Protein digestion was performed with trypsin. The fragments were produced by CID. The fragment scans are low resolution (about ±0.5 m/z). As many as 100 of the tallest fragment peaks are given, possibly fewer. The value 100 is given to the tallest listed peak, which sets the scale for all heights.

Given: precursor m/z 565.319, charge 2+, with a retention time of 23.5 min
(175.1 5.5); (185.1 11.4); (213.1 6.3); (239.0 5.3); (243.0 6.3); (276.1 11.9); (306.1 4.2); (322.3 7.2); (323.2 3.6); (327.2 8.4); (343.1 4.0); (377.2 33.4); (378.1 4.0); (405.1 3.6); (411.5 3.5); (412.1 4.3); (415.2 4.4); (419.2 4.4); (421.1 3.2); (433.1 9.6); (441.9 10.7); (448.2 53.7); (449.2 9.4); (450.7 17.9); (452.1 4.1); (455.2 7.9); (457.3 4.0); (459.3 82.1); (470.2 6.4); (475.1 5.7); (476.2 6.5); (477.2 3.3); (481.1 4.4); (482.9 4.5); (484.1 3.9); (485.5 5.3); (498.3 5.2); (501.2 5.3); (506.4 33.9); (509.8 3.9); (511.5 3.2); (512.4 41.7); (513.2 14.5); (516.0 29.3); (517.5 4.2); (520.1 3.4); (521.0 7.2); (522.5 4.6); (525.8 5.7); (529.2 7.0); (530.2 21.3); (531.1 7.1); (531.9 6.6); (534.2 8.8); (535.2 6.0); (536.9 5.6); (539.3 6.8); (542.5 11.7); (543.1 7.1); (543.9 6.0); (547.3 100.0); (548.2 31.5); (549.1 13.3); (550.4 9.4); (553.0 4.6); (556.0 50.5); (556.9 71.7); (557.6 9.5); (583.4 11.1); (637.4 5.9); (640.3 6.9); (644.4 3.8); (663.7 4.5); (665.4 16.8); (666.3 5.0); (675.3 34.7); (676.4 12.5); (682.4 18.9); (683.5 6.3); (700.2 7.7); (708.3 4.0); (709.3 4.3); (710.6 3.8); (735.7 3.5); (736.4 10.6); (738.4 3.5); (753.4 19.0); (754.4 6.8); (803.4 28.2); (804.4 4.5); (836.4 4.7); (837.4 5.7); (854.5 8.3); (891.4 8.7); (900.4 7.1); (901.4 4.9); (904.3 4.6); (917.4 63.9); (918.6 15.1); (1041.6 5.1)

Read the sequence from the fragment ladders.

The precursor appears at m/z 565.319 with charge 2+; its neutral mass is 1128.623 Da.

The y ions, taken from the C-terminus, build up from water plus a proton (19.018):
y1 175.1: +156.1 = R
y2 276.1: +101.0 = T
y3 377.2: +101.1 = T
y4 448.2: +71.0 = A
y5 547.3: +99.1 = V
y6 675.3: +128.0 = K/Q
y7 803.4: +128.1 = K/Q
y8 917.4: +114.0 = N
From the end of the y ladder to the whole peptide (MH+): 212.2 = a gap (could be D + P, or L/I + V, in either order)

The b ions, taken from the N-terminus, build up from a proton (1.007):
b2 213.1: +212.1 = a gap (could be D + P, or L/I + V, in either order)
b3 327.2: +114.1 = N
b4 455.2: +128.0 = K/Q
b5 583.4: +128.2 = K/Q
b6 682.4: +99.0 = V
b7 753.4: +71.0 = A
b8 854.5: +101.1 = T
From the last b ion to the whole peptide (MH+ - H2O): 257.1 = a gap (could be A + W, or C(+57.02) + P, or E + K/Q, or R + T, in either order)

Combined: <212.1>N(K/Q)(K/Q)VATTR. These steps give only the mass of each gap.

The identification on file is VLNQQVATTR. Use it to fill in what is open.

VL accounts for the 212.1 gap (calc. 212.152).
The whole peptide comes to 1128.625 Da, against 1128.623 measured.

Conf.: very strong, 99%
Interpreted peaks: y1 175.1, a2 185.1, b2 213.1, y2 276.1, b3 327.2, y3 377.2, y3 isotope 378.1, y4 448.2, y4 isotope 449.2, b4 455.2, y8^2 459.3, y9^2 516.0, y5-17 530.2, y5-17 isotope 531.1, y5 547.3, y5 isotope 548.2, precursor-18^2 556.0, b5 583.4, b6-17 665.4, b6-17 isotope 666.3, y6 675.3, y6 isotope 676.4, b6 682.4, b6 isotope 683.5, b7-17 736.4, b7 753.4, b7 isotope 754.4, y7 803.4, y7 isotope 804.4, b8-18 836.4, b8-17 837.4, b8 854.5, y8-17 900.4, y8-17 isotope 901.4, y8 917.4, y8 isotope 918.6